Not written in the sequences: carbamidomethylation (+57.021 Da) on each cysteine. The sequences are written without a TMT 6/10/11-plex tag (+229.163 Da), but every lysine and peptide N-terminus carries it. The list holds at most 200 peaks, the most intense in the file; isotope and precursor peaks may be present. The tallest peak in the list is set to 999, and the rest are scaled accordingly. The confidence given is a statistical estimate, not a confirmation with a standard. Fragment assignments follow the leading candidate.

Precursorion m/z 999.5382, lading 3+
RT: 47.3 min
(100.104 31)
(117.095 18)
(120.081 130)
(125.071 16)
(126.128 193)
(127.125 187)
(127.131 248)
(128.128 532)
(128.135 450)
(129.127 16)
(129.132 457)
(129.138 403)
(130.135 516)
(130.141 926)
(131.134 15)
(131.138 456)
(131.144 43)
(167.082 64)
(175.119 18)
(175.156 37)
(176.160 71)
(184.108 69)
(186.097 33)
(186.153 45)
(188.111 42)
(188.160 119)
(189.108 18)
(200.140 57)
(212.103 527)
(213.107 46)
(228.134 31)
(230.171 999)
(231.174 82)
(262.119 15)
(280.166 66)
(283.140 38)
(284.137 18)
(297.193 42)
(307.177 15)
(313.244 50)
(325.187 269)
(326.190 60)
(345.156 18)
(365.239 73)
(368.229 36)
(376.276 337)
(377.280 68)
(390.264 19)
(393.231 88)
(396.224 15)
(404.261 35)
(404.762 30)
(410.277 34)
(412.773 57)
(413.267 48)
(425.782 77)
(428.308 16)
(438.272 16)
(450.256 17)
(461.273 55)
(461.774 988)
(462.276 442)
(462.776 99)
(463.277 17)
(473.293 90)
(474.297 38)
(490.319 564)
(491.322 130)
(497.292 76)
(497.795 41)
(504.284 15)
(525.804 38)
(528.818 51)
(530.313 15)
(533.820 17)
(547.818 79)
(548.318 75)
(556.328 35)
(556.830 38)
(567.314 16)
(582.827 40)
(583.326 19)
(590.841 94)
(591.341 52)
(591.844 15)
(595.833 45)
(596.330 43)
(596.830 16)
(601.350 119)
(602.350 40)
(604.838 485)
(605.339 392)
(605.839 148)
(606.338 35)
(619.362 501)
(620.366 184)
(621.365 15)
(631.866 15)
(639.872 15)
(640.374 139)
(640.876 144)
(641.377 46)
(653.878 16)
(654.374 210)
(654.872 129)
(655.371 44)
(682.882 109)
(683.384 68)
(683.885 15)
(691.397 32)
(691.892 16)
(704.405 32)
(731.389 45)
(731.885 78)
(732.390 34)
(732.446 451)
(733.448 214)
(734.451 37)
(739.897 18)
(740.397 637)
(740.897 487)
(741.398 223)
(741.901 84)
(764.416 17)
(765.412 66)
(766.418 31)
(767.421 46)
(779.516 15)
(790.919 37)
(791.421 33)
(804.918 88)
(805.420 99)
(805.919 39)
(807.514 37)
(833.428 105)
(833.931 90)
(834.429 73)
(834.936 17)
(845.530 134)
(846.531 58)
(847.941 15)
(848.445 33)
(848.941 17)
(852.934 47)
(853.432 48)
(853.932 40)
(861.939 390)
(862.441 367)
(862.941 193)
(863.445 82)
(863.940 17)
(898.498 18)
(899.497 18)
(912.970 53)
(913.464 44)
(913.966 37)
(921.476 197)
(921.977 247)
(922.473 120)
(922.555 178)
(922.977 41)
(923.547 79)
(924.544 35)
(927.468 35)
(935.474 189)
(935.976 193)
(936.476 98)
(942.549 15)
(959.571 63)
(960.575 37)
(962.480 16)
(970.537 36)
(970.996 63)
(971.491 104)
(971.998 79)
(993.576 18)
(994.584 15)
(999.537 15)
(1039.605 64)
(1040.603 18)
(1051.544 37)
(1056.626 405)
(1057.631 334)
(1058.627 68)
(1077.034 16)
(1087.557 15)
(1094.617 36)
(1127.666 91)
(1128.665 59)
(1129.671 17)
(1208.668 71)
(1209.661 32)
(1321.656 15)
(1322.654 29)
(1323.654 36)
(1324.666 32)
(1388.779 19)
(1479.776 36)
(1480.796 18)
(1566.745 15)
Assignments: 376.276 (y1) | 490.319 (y2) | 619.362 (y3) | 732.446 (y4) | 845.530 (y5) | 959.571 (y6) | 1056.626 (y7) | 528.818 (y7 2+) | 1127.666 (y8) | 1388.779 (y11) | 393.231 (b1) | 450.256 (b2) | 807.514 (b3) | 404.261 (b3 2+) | 461.774 (b4 2+) | 993.576 (b5) | 497.292 (b5 2+) | 1094.617 (b6) | 547.818 (b6 2+) | 1208.668 (b7) | 604.838 (b7 2+) | 654.374 (b8 2+) | 682.882 (b9 2+) | 1479.776 (b10) | 740.397 (b10 2+) | 804.918 (b11 2+) | 833.428 (b12 2+) | 861.939 (b13 2+) | 935.474 (b14 2+) | 970.996 (b15 2+) | 473.293 (y2-NH3) | 601.350 (y3-H2O) | 942.549 (y6-NH3) | 1039.605 (y7-NH3) | 595.833 (b7-H2O 2+) | 731.389 (b10-H2O 2+) | 731.885 (b10-NH3 2+) | 852.934 (b13-H2O 2+) | 962.480 (b15-NH3 2+) | 365.239 (a1) | 779.516 (a3) | 999.537 (parent 3+) | 184.108 (int PN-CO) | 200.140 (int NI-CO) | 212.103 (int PN) | 228.134 (int NI) | 262.119 (int GGF) | 283.140 (int APN) | 325.187 (int PNI) | 396.224 (int APNI) | 438.272 (int PNIL) | 530.313 (int GKD) | 567.314 (int PNILE) | 120.081 (imm. F) | 230.171 (intact tag) | 126.128 (reporter ion) | 127.125 (reporter ion) | 127.131 (reporter ion) | 128.128 (reporter ion) | 128.135 (reporter ion) | 129.127 (reporter ion) | 129.132 (reporter ion) | 129.138 (reporter ion) | 130.135 (reporter ion) | 130.141 (reporter ion) | 131.134 (reporter ion) | 131.138 (reporter ion) | 131.144 (reporter ion) | 213.107 (int PN M+1) | 231.174 (intact tag M+1) | 326.190 (int PNI M+1) | 377.280 (y1 M+1) | 404.762 (b3 2+ M+1) | 462.276 (b4 2+ M+1) | 462.776 (b4 2+ M+2) | 463.277 (b4 2+ M+3) | 474.297 (y2-NH3 M+1) | 491.322 (y2 M+1) | 497.795 (b5 2+ M+1) | 548.318 (b6 2+ M+1) | 596.330 (b7-H2O 2+ M+1) | 596.830 (b7-H2O 2+ M+2) | 602.350 (y3-H2O M+1) | 605.339 (b7 2+ M+1) | 605.839 (b7 2+ M+2) | 606.338 (b7 2+ M+3) | 620.366 (y3 M+1) | 621.365 (y3 M+2) | 654.872 (b8 2+ M+1) | 655.371 (b8 2+ M+2) | 683.384 (b9 2+ M+1) | 683.885 (b9 2+ M+2) | 732.390 (b10-NH3 2+ M+1) | 733.448 (y4 M+1) | 734.451 (y4 M+2) | 740.897 (b10 2+ M+1) | 741.398 (b10 2+ M+2) | 741.901 (b10 2+ M+3) | 805.420 (b11 2+ M+1) | 805.919 (b11 2+ M+2) | 833.931 (b12 2+ M+1) | 834.429 (b12 2+ M+2) | 834.936 (b12 2+ M+3) | 846.531 (y5 M+1) | 853.432 (b13-H2O 2+ M+1) | 853.932 (b13-H2O 2+ M+2) | 862.441 (b13 2+ M+1) | 862.941 (b13 2+ M+2) | 863.445 (b13 2+ M+3) | 935.976 (b14 2+ M+1) | 936.476 (b14 2+ M+2) | 960.575 (y6 M+1) | 971.491 (b15 2+ M+1) | 971.998 (b15 2+ M+2) | 994.584 (b5 M+1) | 1040.603 (y7-NH3 M+1) | 1057.631 (y7 M+1) | 1058.627 (y7 M+2) | 1128.665 (y8 M+1) | 1129.671 (y8 M+2) | 1209.661 (b7 M+1)
Call: YGKDATNVGDEGGFAPNILENK (firm)
Elemental formula: C124[13C]12H213N30[15N]3O42
Theoretical neutral mass: 2995.5860 Da
Matched intensity: 84%
Bond coverage: 21 of 21
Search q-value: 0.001
From protein: Alpha-enolase (Eno1, P17182)
Location: 200-221
Organism: Mus musculus
Precursor neutral mass: 2995.593 Da
Order taken from the database: none

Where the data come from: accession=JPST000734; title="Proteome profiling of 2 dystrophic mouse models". Species sampled: Mus musculus. Experimental condition: strain: C57BL/6 background; material: tibialis anterior muscle; health: mixed: healthy and Duchenne muscular dystrophy models; time: 80 weeks of age; multiplexed genotypes: wild type, mdx, mdx52 (3 mice each); fraction: IEF fraction 36. The enzyme used for digestion was trypsin. How were the spectra acquired? On Q Exactive, using HCD.